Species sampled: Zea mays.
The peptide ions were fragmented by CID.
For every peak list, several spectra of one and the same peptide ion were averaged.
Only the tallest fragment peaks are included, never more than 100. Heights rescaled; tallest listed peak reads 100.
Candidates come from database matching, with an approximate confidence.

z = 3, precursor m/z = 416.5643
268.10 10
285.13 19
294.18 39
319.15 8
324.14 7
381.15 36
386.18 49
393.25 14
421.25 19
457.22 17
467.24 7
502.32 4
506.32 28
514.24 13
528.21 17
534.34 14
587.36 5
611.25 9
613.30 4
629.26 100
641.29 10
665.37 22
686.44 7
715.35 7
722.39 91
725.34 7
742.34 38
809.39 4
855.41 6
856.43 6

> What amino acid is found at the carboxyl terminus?
The residue is lysine (K).

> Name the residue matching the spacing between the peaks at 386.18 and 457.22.
Difference 71.04, in line with alanine (A) (residue mass 71.04).

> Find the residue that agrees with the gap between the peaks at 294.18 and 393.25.
Measured gap 99.07 versus residue mass 99.07: a match to valine (V).

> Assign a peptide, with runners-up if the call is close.
TFHAGDILVFK, probability 99%

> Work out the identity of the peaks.
int FH = 285.13; y_2 = 294.18; int HAGD = 381.15; b_3 = 386.18; y_3 = 393.25; b_4 = 457.22; y_4 = 506.32; b_5 = 514.24; b_6-H2O = 611.25; b_6 = 629.26; b_7 = 742.34; b_8 = 855.41

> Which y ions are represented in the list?
y2, y3 and y4.